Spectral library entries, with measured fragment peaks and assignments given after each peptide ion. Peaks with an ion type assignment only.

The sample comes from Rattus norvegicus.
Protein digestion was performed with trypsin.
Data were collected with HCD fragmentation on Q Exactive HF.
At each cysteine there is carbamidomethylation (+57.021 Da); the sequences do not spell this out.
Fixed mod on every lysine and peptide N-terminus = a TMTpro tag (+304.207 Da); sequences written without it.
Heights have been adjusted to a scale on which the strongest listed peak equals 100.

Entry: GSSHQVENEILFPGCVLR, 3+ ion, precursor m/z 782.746
120.081|16 (Imm-F),175.119|28 (y1),244.093|9 (internal EN),305.214|31 (tag ion),315.112|19 (internal PGC),
328.178|7 (b4-H2O^2+),337.183|29 (b4^2+),362.236|8 (b1),401.212|100 (b5^2+),414.181|12 (internal PGCV),
449.268|9 (b2),450.747|19 (b6^2+),508.306|7 (a3),515.268|20 (b7^2+),518.290|10 (b3-H2O),
536.300|45 (b3),572.290|19 (b8^2+),604.324|6 (y5),628.297|7 (b9-NH3^2+),636.811|25 (b9^2+),
645.365|18 (a4),673.359|45 (b4),684.350|13 (y6-NH3),701.377|43 (y6),801.418|9 (b5),
848.445|28 (y7),961.529|34 (y8),1074.613|18 (y9),1203.656|6 (y10),1317.700|8 (y11),
1446.740|9 (y12)
Probability: 0.99